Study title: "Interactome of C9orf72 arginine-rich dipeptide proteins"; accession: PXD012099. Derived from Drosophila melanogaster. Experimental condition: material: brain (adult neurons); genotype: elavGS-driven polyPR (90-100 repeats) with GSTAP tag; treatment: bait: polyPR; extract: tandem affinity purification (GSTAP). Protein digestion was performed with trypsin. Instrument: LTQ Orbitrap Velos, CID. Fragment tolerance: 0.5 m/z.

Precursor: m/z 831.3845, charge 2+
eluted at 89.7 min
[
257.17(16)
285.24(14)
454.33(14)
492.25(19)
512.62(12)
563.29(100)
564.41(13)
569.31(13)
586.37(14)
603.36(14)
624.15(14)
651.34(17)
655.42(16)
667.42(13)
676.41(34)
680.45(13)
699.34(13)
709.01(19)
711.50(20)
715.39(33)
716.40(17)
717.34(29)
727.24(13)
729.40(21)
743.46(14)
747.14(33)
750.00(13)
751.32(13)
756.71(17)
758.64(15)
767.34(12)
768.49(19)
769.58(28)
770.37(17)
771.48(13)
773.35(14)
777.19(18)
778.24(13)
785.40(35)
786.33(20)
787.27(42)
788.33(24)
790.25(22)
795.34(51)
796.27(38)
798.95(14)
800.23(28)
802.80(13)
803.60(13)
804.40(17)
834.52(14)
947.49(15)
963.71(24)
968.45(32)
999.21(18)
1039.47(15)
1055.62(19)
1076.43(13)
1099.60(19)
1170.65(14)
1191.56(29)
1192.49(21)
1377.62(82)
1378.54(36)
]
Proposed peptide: (cam)-NLWDEISAIADDDK
Estimated probability: 70%
Measured neutral mass: 1660.754 Da
Peak identities:
492.25 → y4
563.29 → y5
676.41 → y6
834.52 → y8
947.49 → y9
1076.43 → y10
1191.56 → y11
1377.62 → y12
285.24 → b2
586.37 → b4
715.39 → b5
1099.60 → b9
1170.65 → b10
729.40 → y7-H2O
454.33 → b3-NH3
569.31 → b4-NH3
968.45 → b8-H2O
257.17 → a2
564.41 → y5 13C
716.40 → b5 13C
1192.49 → y11 13C
1378.54 → y12 13C